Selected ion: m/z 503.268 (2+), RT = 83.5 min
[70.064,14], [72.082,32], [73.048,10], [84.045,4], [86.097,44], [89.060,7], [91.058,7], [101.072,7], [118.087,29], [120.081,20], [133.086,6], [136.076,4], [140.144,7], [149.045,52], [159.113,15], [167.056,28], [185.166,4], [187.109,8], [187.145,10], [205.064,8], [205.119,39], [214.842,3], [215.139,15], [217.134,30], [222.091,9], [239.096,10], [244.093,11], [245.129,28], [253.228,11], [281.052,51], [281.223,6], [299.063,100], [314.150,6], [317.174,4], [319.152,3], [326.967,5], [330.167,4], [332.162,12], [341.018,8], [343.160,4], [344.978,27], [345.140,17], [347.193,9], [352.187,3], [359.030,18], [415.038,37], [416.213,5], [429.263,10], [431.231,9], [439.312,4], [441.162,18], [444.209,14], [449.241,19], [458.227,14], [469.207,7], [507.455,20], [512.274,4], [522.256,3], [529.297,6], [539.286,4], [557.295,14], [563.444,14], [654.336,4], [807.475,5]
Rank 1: ITDQVPFSV
Confidence: 99%
Other candidates: none close
Calculated monoisotopic mass: 1004.5179 Da
Intensity explained: 36%
Backbone bonds with an ion: 7 of 8
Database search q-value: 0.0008
Neutral mass: 1004.521 Da
Order not shown by the fragments: I1-T2
Interpreted peaks: immonium P (70.064), immonium V (72.082), immonium Q-17 (84.045), immonium L/I (86.097), immonium Q (101.072), y1 (118.087), immonium F (120.081), y2-18 (187.109), a2 (187.145), y2 (205.119), b2 (215.139), internal PFS-18 (314.150), b3 (330.167), internal PFS (332.162), internal DQV (343.160), internal TDQ (345.140), y3 (352.187), y4-18 (431.231), internal TDQV (444.209), y4 (449.241), b4 (458.227), a5 (529.297), b5-18 (539.286), b5 (557.295)

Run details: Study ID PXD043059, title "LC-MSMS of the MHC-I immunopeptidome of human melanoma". The sample derives from Homo sapiens. Conditions of this sample: extract: MHC class I immunoprecipitated peptides. No protease digestion was performed before the peptides were measured. MS/MS acquired on orbitrap.